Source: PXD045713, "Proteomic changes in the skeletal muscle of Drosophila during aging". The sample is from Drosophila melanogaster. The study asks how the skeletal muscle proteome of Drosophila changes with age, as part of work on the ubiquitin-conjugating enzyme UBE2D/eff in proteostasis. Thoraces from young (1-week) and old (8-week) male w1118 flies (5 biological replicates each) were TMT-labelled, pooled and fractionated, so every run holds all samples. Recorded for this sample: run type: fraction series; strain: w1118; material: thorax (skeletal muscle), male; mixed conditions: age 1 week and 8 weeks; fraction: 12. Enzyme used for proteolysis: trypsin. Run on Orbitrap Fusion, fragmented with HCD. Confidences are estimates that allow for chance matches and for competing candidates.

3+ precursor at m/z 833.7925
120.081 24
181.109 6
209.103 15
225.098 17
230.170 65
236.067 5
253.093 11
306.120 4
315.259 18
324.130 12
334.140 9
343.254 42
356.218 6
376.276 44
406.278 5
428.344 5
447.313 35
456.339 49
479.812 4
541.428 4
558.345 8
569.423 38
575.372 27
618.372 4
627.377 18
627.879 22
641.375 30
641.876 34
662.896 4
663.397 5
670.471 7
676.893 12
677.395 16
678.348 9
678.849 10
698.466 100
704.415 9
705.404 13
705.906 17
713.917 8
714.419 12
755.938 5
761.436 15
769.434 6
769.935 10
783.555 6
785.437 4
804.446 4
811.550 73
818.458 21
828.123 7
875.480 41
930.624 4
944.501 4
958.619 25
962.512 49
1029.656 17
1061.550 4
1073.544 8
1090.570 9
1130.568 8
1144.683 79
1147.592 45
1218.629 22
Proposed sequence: (+229.16)-LLIEIFADHAGQSGGGEQAK(+229.16) 0.99
PTMs: a TMT 6/10/11-plex tag on the N-terminus and a TMT 6/10/11-plex tag on K20 | Elemental formula: C105[13C]8H181N27[15N]2O34 | Calculated monoisotopic mass: 2498.3535 Da | Precursor error: +0.9 ppm | Matched intensity: 91% | Backbone bonds with an ion: 19 of 19 | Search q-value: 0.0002 | Precursor neutral mass: 2498.356 Da | Order not fixed by the main ion series: none
Matched peaks:
| m/z | ion |
|---|---|
| 376.28 | y1 +K(+229.16) |
| 447.31 | y2 +A |
| 575.37 | y3 +Q |
| 704.42 | y4 +E |
| 761.44 | y5 +G |
| 818.46 | y6 +G |
| 875.48 | y7 +G |
| 962.51 | y8 +S |
| 1090.57 | y9 +Q |
| 1147.59 | y10 +G |
| 1218.63 | y11 +A |
| 678.35 | y12++ +H |
| 343.25 | b1 +(+229.16)-L |
| 456.34 | b2 +L |
| 569.42 | b3 +I |
| 698.47 | b4 +E |
| 811.55 | b5 +I |
| 958.62 | b6 +F |
| 1029.66 | b7 +A |
| 1144.68 | b8 +D |
| 641.38 | b9++ +H |
| 676.89 | b10++ +A |
| 705.40 | b11++ +G |
| 769.43 | b12++ +Q |
| 558.35 | y3-NH3 |
| 944.50 | y8-H2O |
| 1073.54 | y9-NH3 |
| 1130.57 | y10-NH3 |
| 315.26 | a1 |
| 428.34 | a2 |
| 541.43 | a3 |
| 670.47 | a4 |
| 783.56 | a5 |
| 930.62 | a6 |
| 828.12 | prec-NH3+++ |
| 181.11 | internal-HA-CO |
| 209.10 | internal-HA |
| 225.10 | internal-DH-CO |
| 253.09 | internal-DH |
| 324.13 | internal-ADH |
| 334.14 | internal-FAD |
| 356.22 | internal-LIE |
| 120.08 | Imm-F |
| 230.17 | cleaved tag |
| 641.88 | b9++ 13C |
| 677.40 | b10++ 13C |
| 678.85 | y12++ 13C |
| 705.91 | b11++ 13C |
| 769.94 | b12++ 13C |